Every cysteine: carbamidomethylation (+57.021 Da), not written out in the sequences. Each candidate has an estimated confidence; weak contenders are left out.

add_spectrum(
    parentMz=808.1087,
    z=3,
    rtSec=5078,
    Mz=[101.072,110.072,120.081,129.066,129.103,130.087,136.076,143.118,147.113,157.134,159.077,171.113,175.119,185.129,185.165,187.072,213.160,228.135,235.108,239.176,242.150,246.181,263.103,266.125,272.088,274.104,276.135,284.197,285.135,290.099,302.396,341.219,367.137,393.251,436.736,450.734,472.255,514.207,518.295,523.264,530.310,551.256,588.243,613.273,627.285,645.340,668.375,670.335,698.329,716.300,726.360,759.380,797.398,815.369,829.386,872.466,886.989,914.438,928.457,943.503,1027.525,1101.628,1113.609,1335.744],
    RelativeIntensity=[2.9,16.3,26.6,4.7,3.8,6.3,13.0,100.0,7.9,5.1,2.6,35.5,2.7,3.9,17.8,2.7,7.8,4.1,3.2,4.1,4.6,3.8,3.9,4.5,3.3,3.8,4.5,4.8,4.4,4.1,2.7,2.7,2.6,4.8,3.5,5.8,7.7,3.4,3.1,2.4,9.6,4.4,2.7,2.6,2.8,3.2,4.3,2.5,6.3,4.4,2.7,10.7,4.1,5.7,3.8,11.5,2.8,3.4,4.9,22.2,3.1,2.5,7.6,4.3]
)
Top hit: VLSGEFQIVNPHLLK(gg)DLTER (probable, 90%)
Chemical formula: C108H176N30O33
Calculated monoisotopic mass: 2421.3016 Da
Cleavages seen: 5 of 19
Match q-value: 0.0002
Species: Homo sapiens
Precursor neutral mass: 2421.304 Da
Stretches of unproven order: V1-L2, S3-N10, P11-H12, L13-D16, L17-E19
Fragment assignments: immonium Q (101.072), immonium H (110.072), immonium F (120.081), y(1) (175.119), a(2) (185.165), b(2) (213.160), y(4) (518.295), y(10)^2 (668.375), b(15)-17^2 (886.989), y(8) (1101.628), y(10) (1335.744)

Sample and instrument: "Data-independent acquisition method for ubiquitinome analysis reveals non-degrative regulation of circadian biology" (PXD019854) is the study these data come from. Taxon: Homo sapiens. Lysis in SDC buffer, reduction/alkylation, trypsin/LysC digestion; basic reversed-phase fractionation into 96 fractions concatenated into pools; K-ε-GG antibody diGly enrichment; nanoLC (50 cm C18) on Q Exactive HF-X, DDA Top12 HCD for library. For digestion, trypsin was used. Acquired with HCD fragmentation.